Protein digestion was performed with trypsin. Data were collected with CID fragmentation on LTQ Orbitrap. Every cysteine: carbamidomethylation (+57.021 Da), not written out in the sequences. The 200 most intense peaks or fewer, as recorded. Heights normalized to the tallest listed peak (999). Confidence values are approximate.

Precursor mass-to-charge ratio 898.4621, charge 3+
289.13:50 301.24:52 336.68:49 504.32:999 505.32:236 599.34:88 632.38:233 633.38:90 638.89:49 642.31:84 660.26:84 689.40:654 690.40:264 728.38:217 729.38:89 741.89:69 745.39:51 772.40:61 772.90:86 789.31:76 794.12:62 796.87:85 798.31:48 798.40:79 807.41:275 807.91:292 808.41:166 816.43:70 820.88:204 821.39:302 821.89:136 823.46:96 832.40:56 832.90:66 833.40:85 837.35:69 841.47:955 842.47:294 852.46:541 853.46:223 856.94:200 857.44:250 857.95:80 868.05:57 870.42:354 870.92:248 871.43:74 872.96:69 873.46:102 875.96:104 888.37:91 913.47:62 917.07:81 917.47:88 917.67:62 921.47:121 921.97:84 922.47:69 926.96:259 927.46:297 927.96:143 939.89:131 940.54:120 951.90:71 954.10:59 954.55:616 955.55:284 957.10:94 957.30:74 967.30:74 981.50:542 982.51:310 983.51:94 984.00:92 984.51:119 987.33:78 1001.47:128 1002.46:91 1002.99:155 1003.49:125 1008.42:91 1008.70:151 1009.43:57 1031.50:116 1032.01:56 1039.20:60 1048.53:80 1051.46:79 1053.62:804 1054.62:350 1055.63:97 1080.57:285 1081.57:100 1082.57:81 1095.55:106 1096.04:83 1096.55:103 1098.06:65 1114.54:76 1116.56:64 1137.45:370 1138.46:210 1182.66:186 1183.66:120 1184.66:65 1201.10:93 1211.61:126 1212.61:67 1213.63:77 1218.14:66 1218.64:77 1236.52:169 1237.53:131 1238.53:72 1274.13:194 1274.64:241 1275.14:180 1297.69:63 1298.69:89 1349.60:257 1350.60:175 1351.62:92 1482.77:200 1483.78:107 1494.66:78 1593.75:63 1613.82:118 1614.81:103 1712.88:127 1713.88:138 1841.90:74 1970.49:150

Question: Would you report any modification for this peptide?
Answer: No reportable modification.

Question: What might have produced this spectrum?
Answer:
* ISGEIVEILVEDGQMVEYGQPLFK (99%)

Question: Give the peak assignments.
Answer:
504.32	y4+
505.32	y4+ isotope
599.34	b6+
632.38	y5+
633.38	y5+ isotope
689.40	y6+
690.40	y6+ isotope
728.38	b7+
729.38	b7+ isotope
820.88	y14++
821.39	y14++ isotope
821.89	y14++ 2nd isotope
823.46	b8-H2O+
841.47	b8+
842.47	b8+ isotope
852.46	y7+
853.46	y7+ isotope
870.42	y15++
870.92	y15++ isotope
871.43	y15++ 2nd isotope
926.96	y16++
927.46	y16++ isotope
927.96	y16++ 2nd isotope
954.55	b9+
955.55	b9+ isotope
981.50	y8+
982.51	y8+ isotope
983.51	y8+ 2nd isotope
1053.62	b10+
1054.62	b10+ isotope
1055.63	b10+ 2nd isotope
1080.57	y9+
1081.57	y9+ isotope
1082.57	y9+ 2nd isotope
1182.66	b11+
1183.66	b11+ isotope
1184.66	b11+ 2nd isotope
1211.61	y10+
1212.61	y10+ isotope
1297.69	b12+
1298.69	b12+ isotope
1482.77	b14+
1483.78	b14+ isotope
1613.82	b15+
1712.88	b16+
1713.88	b16+ isotope

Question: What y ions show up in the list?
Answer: y4, y5, y6, y7, y8, y9, y10, y14, y15 and y16.

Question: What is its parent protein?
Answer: Biotin carboxyl carrier protein of acetyl-CoA carboxylase (accB, A0A6A8FBQ1), residues 129 to 152 (shared; other genes: 2).